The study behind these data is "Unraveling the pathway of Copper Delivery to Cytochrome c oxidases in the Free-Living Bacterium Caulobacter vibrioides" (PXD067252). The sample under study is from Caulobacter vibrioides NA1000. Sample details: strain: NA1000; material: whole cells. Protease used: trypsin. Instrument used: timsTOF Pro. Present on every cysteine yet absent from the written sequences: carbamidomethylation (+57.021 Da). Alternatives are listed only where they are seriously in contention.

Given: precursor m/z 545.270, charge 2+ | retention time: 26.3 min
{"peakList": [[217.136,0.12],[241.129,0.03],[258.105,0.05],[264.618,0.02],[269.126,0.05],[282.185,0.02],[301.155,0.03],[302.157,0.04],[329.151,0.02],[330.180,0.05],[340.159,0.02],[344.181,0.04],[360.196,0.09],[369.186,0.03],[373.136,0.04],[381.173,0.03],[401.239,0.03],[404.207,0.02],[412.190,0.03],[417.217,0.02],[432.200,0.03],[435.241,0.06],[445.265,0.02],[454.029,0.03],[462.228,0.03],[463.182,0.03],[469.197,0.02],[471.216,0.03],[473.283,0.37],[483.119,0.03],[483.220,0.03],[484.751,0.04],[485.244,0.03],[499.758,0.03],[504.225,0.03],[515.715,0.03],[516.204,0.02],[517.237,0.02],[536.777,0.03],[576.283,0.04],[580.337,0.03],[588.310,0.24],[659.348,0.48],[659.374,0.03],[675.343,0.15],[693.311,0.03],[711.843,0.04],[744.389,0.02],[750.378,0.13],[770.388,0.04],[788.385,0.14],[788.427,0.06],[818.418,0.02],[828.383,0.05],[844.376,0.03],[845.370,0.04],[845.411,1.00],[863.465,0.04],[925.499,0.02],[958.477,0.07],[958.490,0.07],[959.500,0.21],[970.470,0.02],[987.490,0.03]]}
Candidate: MLGEADIGQR
Conf.: 0.99
Mods: none
Intensity explained: 58%
Bonds covered: 7 of 9
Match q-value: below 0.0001
Source protein: ABC-type transporter, permease component (CCNA_02172, A0A0H3C964)
Species: Caulobacter vibrioides
Neutral mass: 1088.525 Da
Stretches of unproven order: G8-R10
Ions assigned: 360.196 (y3) | 473.283 (y4) | 588.310 (y5) | 659.348 (y6) | 330.180 (y6²⁺) | 788.385 (y7) | 845.411 (y8) | 958.490 (y9) | 302.157 (b3) | 770.388 (y7-H2O) | 828.383 (y8-NH3) | 217.136 (a2) | 373.136 (internal GEAD)